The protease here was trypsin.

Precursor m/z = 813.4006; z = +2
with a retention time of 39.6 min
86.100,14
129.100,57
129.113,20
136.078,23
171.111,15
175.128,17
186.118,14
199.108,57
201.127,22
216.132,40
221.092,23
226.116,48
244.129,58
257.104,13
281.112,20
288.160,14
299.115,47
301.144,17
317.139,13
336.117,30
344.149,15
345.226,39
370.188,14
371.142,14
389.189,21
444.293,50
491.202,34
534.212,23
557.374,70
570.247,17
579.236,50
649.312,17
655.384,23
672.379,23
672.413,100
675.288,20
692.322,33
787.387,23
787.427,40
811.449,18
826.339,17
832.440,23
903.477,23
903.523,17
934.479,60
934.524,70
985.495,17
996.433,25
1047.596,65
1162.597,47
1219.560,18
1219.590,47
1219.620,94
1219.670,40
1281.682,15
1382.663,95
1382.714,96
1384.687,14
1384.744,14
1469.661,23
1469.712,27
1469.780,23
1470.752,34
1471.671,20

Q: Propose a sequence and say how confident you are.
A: [+57.0215]-VSYGDLFDDIVLGR - very likely, 90%

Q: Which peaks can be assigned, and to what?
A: {"129.113": "imm(R)", "136.078": "imm(Y)", "171.111": "int LG", "216.132": "a2", "221.092": "int YG", "226.116": "b2-H2O", "244.129": "b2", "336.117": "int YGD", "345.226": "y3", "389.189": "b3-H2O", "444.293": "y4", "557.374": "y5", "579.236": "b5", "655.384": "y6-NH3", "672.413": "y6", "692.322": "b6", "787.427": "y7", "1047.596": "y9", "1162.597": "y10", "1219.620": "y11", "1382.714": "y12", "1469.712": "y13"}

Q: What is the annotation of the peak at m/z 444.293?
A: The peak at m/z 444.293 is y4: the last 4 residues (VLGR), charge 1+.

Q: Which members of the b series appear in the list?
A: b2, b5 and b6.

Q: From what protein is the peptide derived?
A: Lipoprotein (HG562_02740, A0AAE7TS54, Helicobacter pylori), residues 122 to 135 (shared; other genes: 31).